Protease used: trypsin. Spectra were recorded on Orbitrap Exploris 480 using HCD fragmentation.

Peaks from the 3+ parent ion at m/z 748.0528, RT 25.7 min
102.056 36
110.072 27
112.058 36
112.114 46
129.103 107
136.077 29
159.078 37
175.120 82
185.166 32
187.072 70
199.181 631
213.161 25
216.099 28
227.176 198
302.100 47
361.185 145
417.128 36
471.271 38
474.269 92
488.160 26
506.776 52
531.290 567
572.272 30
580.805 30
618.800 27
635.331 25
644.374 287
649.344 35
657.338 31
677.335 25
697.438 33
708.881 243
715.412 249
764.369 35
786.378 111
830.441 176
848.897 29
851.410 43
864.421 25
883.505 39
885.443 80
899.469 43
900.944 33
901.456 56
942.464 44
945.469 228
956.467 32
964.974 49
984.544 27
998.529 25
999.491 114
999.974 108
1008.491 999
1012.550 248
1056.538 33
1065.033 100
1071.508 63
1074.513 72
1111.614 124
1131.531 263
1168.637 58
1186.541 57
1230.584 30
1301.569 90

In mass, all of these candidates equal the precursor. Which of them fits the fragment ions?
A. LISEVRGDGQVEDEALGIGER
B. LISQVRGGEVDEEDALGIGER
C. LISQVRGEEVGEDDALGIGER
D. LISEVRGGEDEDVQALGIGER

Choice C (LISQVRGEEVGEDDALGIGER).

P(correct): 99%
Fragment ions: [(175.120, "y1"), (361.185, "y3"), (474.269, "y4"), (531.290, "y5"), (644.374, "y6"), (715.412, "y7"), (830.441, "y8"), (945.469, "y9"), (1074.513, "y10"), (1131.531, "y11"), (851.410, "y16(2+)"), (900.944, "y17(2+)"), (964.974, "y18(2+)"), (1008.491, "y19(2+)"), (1065.033, "y20(2+)"), (227.176, "b2"), (697.438, "b6"), (883.505, "b8"), (1012.550, "b9"), (506.776, "b9(2+)"), (1111.614, "b10"), (1168.637, "b11"), (649.344, "b12(2+)"), (764.369, "b14(2+)"), (956.467, "y18-NH3(2+)"), (999.491, "y19-H2O(2+)"), (999.974, "y19-NH3(2+)"), (199.181, "a2"), (159.078, "int GE-CO"), (187.072, "int GE"), (216.099, "int SQ"), (302.100, "int GED"), (417.128, "int GEDD"), (471.271, "int SQVR"), (102.056, "Imm-E")]